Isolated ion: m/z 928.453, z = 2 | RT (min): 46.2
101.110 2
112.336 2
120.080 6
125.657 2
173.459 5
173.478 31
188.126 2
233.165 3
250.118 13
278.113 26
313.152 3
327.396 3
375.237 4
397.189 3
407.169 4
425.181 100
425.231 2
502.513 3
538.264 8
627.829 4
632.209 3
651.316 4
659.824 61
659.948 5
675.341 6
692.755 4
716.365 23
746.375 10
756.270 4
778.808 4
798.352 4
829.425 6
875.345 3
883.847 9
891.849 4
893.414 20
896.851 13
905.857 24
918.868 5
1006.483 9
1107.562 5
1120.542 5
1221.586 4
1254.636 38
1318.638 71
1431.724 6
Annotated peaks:
- 375.237: y3+
- 675.341: y6+
- 746.375: y7+
- 893.414: y8+
- 1120.542: y10+
- 1221.586: y11+
- 1318.638: y12+
- 659.824: y12++
- 1431.724: y13+
- 716.365: y13++
- 278.113: b2+
- 425.181: b3+
- 538.264: b4+
- 1254.636: y12-CH4SO+
- 627.829: y12-CH4SO++
- 651.316: y12-NH3++
- 407.169: b3-H2O+
- 250.118: a2+
- 397.189: a3+
- 313.152: PTN internal
- 120.080: immonium F
Call: NYFLPTNIM(+15.99)ANADVTR - confident
Elemental formula: C81H126N22O26S
Calculated monoisotopic mass: 1854.8934 Da
Explained intensity: 73%
Bonds covered: 9 of 15
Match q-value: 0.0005
Precursor neutral mass: 1854.891 Da

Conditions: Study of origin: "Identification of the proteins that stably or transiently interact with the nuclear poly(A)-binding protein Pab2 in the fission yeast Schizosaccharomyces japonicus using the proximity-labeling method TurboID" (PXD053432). Sample species: Schizosaccharomyces japonicus. The sample: material: vegetative cells; genotype: parental strain (untagged); treatment: no bait (parental control); extract: streptavidin enrichment of biotinylated proteins. For digestion, trypsin was used. Fragmentation was carried out by HCD, with Orbitrap Fusion as the instrument.